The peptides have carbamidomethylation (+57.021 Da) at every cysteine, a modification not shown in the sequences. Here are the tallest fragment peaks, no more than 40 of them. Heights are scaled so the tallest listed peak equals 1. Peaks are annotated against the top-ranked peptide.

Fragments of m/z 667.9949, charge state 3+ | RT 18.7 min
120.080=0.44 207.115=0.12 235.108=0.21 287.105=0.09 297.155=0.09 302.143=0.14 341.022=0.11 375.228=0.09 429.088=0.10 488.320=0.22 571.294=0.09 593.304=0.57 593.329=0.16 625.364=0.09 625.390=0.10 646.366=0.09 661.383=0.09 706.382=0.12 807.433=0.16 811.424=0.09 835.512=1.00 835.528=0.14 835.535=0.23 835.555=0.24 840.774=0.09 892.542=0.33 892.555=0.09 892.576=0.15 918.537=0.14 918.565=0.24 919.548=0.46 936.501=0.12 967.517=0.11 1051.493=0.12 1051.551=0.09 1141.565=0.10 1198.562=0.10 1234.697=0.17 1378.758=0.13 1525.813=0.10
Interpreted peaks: 593.304 = y5 | 297.155 = y5^2 | 706.382 = y6 +L | 807.433 = y7 +T | 1051.493 = y9 +DE | 120.080 = F immonium
Suggested sequence: FNFDINSLDETLPYGTR - 90%
Molecular formula: C90H132N22O30
Theoretical neutral mass: 2000.9480 Da
Error: +7.4 ppm
Share of listed intensity explained: 21%
Backbone bonds with an ion: 4 of 16
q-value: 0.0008
Order not shown by the fragments: F1-L8, D9-E10, P13-R17

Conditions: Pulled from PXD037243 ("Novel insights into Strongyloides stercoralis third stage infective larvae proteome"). The specimen is from Strongyloides stercoralis. The study characterises the proteome of Strongyloides stercoralis infective third-stage larvae (iL3) cultured from the stool of an infected person. Identified proteins were annotated by GO and InterPro terms and screened for low homology and predicted B-cell epitopes to propose serodiagnostic candidates. There is no comparison between conditions. 10,000 iL3 lysed in RapiGest/TEAB with sonication; reduced (TCEP), alkylated (iodoacetamide), trypsin-digested, C18 cleanup. Micro-LC (Halo C18) and nano-LC (PepMap C18) with TripleTOF 5600+ DDA; searched with ProteinPilot/Mascot against S. stercoralis UniProt. Conditions of this sample: material: infective third-stage larvae (iL3); time: 3 days agar plate culture; extract: RapiGest SF in TEAB lysate, tryptic digest. Enzyme used for proteolysis: trypsin. The instrument in this experiment was TripleTOF 5600.